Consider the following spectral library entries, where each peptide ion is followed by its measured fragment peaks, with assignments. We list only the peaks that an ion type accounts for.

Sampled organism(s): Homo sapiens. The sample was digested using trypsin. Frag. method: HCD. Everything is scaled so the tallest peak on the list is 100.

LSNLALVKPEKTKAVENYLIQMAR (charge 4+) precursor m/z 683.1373
101.071	11	imm Q
102.055	10	imm E
104.053	17	imm M
136.075	69	imm Y
157.133	21	internal LA-CO
173.128	39	a2
175.118	27	y1
185.128	23	internal LA
200.138	20	internal KA
201.122	43	b2
202.081	18	internal SN
228.134	23	internal NL
228.170	10	internal VK
297.154	18	b3-H2O
299.170	18	internal NLA
315.165	42	b3
377.195	18	y3
386.202	13	internal SNLA
400.254	10	internal TKAV
412.254	10	internal NLAL
499.283	12	b5
505.252	75	y4
618.336	100	y5
731.420	39	y6
768.101	27	y20³⁺
805.794	10	y21³⁺
872.821	11	y23³⁺
873.157	20	y23³⁺ isotope
894.486	15	y7
937.495	14	y16-NH3²⁺
946.003	43	y16²⁺
1000.055	13	b18²⁺
1008.531	16	y8
1010.054	20	y17²⁺
1137.564	17	y9
1307.665	12	y11
How sure: 99%